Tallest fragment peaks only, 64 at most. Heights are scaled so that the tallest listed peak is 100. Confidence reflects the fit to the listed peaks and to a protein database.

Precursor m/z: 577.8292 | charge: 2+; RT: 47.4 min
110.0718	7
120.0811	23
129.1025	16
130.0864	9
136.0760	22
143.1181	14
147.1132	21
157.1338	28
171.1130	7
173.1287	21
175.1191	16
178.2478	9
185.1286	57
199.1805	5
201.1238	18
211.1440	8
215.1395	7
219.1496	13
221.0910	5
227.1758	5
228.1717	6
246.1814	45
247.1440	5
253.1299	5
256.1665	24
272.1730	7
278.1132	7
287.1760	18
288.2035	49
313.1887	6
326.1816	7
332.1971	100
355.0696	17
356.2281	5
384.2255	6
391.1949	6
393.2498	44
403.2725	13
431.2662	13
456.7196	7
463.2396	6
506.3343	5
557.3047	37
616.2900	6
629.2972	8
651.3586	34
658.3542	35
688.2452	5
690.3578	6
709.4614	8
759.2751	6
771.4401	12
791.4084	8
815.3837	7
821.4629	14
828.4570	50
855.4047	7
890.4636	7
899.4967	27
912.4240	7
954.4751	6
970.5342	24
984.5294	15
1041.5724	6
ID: LAAAGLTPGDIR (prob. 99%)
Modifications: none | Formula: C50H87N15O16 | Precursor mass error: -1.4 ppm | Share of listed intensity explained: 37% | Backbone bonds with an ion: 9 of 11 | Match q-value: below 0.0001 | Stretches of unproven order: P8-D10
Peak annotations: 157.1338 a2 | 175.1191 y1 | 185.1286 b2 | 228.1717 a3 | 256.1665 b3 | 288.2035 y2 | 313.1887 int(AAGL) | 356.2281 a5 | 384.2255 b5 | 557.3047 y5 | 658.3542 y6 | 771.4401 y7 | 828.4570 y8 | 899.4967 y9 | 970.5342 y10 | 1041.5724 y11

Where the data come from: This sample is of Moorella thermoacetica ATCC 39073 origin. Experimental condition: strain: ATCC 39073. Protease for the digest: trypsin. MS2 spectra: HCD, acquired on Orbitrap Fusion Lumos.